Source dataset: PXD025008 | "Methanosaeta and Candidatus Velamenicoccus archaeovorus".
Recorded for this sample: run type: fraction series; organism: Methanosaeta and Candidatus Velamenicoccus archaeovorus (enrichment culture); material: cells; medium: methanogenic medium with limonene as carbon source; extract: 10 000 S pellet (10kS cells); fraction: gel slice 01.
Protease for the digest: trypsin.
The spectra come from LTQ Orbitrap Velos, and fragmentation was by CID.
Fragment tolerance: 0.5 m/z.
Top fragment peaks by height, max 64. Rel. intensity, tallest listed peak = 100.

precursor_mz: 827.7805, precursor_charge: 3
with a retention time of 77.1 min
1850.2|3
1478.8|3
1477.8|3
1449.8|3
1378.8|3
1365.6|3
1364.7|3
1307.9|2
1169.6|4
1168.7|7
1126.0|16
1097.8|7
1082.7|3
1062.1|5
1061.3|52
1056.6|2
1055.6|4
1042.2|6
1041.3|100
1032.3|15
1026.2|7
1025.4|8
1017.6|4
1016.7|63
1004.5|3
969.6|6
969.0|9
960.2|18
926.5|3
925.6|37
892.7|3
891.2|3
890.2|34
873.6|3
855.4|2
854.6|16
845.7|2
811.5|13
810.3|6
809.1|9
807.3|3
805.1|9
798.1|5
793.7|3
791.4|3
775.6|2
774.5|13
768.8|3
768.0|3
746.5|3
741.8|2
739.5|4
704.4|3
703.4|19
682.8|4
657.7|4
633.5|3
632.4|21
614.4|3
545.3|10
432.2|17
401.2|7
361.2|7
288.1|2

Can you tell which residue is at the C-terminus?
R = arginine.

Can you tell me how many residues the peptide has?
A total of 24 residues.

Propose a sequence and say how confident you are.
SAEIPSLIDELPVLMVAASLAEGR (prob. 99%)

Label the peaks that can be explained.
b3 288.1; y3 361.2; b4 401.2; y4 432.2; y5 545.3; y6-H2O 614.4; y6 632.4; y7 703.4; y7 13C 704.4; b14++ 739.5; y8 774.5; y8 13C 775.6; b15++ 805.1; b8 811.5; b16++ 854.6; y9 873.6; b17++ 890.2; y17++ 892.7; b18++ 925.6; b9 926.5; b19-H2O++ 960.2; b19++ 969.0; y10 1004.5; b20-H2O++ 1016.7; b20++ 1025.4; y20-H2O++ 1032.3; y20++ 1041.3; b10 1055.6; b10 13C 1056.6; b21++ 1061.3; y21++ 1097.8; b22++ 1126.0; b11 1168.7; b11 13C 1169.6; b13 1364.7; b13 13C 1365.6; b14 1477.8; b14 13C 1478.8

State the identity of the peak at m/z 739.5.
Peak m/z 739.5 -> b14++: the first 14 residues (SAEIPSLIDELPVL), charge 2+.

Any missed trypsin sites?
Missed sites: 0.

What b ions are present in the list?
b3, b4, b8, b9, b10, b11, b13, b14, b15, b16, b17, b18, b19, b20, b21 and b22.